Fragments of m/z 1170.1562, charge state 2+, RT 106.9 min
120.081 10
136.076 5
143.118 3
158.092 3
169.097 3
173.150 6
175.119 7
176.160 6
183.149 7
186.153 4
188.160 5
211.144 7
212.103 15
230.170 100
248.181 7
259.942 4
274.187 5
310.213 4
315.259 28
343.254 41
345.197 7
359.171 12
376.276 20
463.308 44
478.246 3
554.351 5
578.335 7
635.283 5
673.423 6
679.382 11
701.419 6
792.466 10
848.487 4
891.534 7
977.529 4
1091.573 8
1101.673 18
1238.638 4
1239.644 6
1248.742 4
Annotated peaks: immonium F = 120.08, int PI-CO = 183.15, int PI = 211.14, int PN = 212.10, whole tag = 230.17, int PIV = 310.21, a1 = 315.26, b1 = 343.25, int PNF = 359.17, y1 = 376.28, y2 = 463.31, b3 = 554.35, y3 = 578.34, int PNFFE = 635.28, a4 = 673.42, y4 = 679.38, b4 = 701.42, y5 = 792.47, b5 = 848.49, y6 = 891.53, b6 = 977.53, b7 = 1091.57, y8 = 1101.67, b8 = 1238.64, b8 13C = 1239.64, y9 = 1248.74
Best hit: [TMT6plex]-LPNFFENFPIVLTDSK[TMT6plex]
How sure: very high, 99%
Runners-up: n/a
Modifications: a TMT 6/10/11-plex tag on the N-terminus and a TMT 6/10/11-plex tag on K16; Monoisotopic mass: 2338.2979 Da; Mass error: -0.0 ppm; Matched intensity: 86%; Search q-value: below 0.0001; Protein match: Photosystem II CP47 reaction center protein (psbB, P31094); Protein's organism: Synechococcus elongatus; Observed mass: 2338.298 Da

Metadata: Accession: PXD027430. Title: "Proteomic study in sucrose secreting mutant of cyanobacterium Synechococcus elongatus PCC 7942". The sample derives from Synechococcus elongatus PCC 7942 = FACHB-805. Conditions of this sample: strain: PCC 7942. Cleavage enzyme: trypsin. The experiment used Q Exactive HF as its mass spectrometer.